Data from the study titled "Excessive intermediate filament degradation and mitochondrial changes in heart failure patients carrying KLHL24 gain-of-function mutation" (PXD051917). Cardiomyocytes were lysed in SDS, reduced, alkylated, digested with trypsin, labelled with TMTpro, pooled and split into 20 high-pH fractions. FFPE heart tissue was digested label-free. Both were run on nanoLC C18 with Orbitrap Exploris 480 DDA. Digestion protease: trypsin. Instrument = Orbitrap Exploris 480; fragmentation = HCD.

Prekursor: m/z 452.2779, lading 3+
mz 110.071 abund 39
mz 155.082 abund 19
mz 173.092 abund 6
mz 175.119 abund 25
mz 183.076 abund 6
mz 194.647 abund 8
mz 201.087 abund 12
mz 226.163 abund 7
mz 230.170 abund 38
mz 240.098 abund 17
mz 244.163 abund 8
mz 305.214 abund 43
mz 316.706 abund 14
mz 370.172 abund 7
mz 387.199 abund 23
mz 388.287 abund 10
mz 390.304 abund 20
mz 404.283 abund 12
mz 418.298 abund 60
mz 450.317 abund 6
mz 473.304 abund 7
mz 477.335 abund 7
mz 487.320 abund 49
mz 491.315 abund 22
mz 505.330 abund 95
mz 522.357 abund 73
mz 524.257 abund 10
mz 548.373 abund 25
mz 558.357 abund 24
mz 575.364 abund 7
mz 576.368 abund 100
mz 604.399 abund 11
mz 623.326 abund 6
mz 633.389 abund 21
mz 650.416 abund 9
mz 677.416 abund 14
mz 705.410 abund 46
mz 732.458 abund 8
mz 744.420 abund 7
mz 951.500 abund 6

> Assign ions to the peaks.
173.09 [int AE-28], 183.08 [int AE-18], 201.09 [int AE], 226.16 [y1^2], 305.21 [whole tag], 390.30 [a1], 418.30 [b1], 477.34 [a2], 487.32 [b2-18], 505.33 [b2], 522.36 [y2], 548.37 [a3], 558.36 [b3-18], 576.37 [b3], 633.39 [y3-17], 650.42 [y3], 677.42 [a4], 705.41 [b4]

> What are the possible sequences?
(tmtpro)-LSAEQAK(tmtpro) - high, 99%
Probable co-eluting peptide: (tmtpro)-VSLQVHPDR [z=3] - 175.12 [y1], 387.20 [y3], 491.32 [b2], 524.26 [y4], 604.40 [b3], 623.33 [y5], 732.46 [b4], 951.50 [y8]